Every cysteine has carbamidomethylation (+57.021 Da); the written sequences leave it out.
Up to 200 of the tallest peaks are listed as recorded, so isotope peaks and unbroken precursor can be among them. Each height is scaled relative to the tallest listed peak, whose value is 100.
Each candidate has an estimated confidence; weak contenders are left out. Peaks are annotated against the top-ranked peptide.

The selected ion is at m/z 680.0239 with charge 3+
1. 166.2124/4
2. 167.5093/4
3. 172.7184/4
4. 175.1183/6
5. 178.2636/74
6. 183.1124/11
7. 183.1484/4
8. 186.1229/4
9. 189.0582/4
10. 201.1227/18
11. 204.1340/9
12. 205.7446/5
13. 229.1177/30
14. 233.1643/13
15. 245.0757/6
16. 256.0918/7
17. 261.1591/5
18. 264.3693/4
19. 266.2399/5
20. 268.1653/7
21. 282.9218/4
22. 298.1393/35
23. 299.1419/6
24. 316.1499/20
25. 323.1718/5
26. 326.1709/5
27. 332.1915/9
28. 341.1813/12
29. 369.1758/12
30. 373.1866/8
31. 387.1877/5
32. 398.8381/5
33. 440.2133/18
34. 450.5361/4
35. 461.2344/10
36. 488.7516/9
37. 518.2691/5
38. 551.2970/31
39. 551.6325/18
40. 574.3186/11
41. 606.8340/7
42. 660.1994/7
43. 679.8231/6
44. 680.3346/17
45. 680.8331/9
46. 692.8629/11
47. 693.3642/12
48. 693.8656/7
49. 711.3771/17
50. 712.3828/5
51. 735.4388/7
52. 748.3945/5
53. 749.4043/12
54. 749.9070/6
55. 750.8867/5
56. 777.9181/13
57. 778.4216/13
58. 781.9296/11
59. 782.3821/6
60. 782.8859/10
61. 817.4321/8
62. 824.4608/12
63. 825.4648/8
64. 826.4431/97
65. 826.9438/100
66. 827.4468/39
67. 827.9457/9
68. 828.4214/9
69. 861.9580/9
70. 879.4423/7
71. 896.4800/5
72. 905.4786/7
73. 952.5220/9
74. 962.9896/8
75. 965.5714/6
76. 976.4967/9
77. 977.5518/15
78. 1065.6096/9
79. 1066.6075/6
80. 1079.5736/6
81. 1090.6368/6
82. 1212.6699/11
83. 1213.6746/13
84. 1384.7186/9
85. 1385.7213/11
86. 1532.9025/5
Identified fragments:
204.1340  y_2+
332.1915  y_3+
461.2344  y_4+
574.3186  y_5+
824.4608  y_7+
952.5220  y_8+
1065.6096  y_9+
1212.6699  y_10+
606.8340  y_10++
1384.7186  y_12+
692.8629  y_12++
749.4043  y_13++
777.9181  y_14++
826.4431  y_15++
861.9580  y_16++
905.4786  y_17++
962.9896  y_18++
229.1177  b_2+
316.1499  b_3+
387.1877  b_4+
186.1229  y_2-H2O+
817.4321  y_15-H2O++
298.1393  b_3-H2O+
369.1758  b_4-H2O+
201.1227  a_2+
233.1643  FL-CO internal
261.1591  FL internal
268.1653  PGL internal
440.2133  PGLGD internal
299.1419  b_3-H2O+ 13C
693.3642  y_12++ 13C
693.8656  y_12++ 13C2
749.9070  y_13++ 13C
778.4216  y_14++ 13C
825.4648  y_7+ 13C
826.9438  y_15++ 13C
827.4468  y_15++ 13C2
827.9457  y_15++ 13C3
1066.6075  y_9+ 13C
1213.6746  y_10+ 13C
1385.7213  y_12+ 13C
Peptide candidates:
1. IDSAPGLGDFLQLHIEQGK, probability 99%
Monoisotopic mass: 2037.0531 Da | Mass error: -1.6 ppm | Intensity explained: 61% | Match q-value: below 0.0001 | Protein: Neurexin-3 (NRXN3, A0A096NSA8) | Residues: 1123-1141

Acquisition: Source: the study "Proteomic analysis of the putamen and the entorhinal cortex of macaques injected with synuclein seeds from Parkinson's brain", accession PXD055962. Recorded for this sample: organism: Papio (baboon). The proteins had been digested by trypsin. MS2 spectra: HCD, acquired on Orbitrap Fusion Lumos.